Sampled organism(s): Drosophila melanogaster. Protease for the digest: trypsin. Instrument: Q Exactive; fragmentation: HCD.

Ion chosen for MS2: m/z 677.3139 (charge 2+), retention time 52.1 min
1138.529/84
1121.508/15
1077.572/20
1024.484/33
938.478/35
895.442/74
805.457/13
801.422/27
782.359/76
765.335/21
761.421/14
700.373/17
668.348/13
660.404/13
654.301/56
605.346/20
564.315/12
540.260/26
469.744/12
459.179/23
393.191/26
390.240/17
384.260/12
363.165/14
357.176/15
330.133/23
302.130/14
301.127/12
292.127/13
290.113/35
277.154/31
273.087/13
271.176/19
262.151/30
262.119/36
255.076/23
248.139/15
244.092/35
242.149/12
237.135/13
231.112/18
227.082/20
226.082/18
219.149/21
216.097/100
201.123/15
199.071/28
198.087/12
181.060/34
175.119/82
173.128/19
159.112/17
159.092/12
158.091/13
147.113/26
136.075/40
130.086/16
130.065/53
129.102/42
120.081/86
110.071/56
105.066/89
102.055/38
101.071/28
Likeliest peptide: SQNELQNFMSR
Confidence in the match: 0.99
Modifications: none
Elemental formula: C55H88N18O20S
Precursor error: -0.8 ppm
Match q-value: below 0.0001
Measured neutral mass: 1352.613 Da
Peak annotations: 175.119 y1 +R | 262.151 y2 +S | 393.191 y3 +M | 540.260 y4 +F | 654.301 y5 +N | 782.359 y6 +Q | 895.442 y7 +L | 1024.484 y8 +E | 1138.529 y9 +N | 216.097 b2 +SQ | 459.179 b4 +NE | 158.091 y1-NH3 | 765.335 y6-NH3 | 1121.508 y9-NH3 | 198.087 b2-H2O | 199.071 b2-NH3 | 226.082 int. NE-H2O | 242.149 int. LQ | 244.092 int. NE | 262.119 int. NF | 357.176 int. NEL | 101.071 Imm-Q | 102.055 Imm-E | 120.081 Imm-F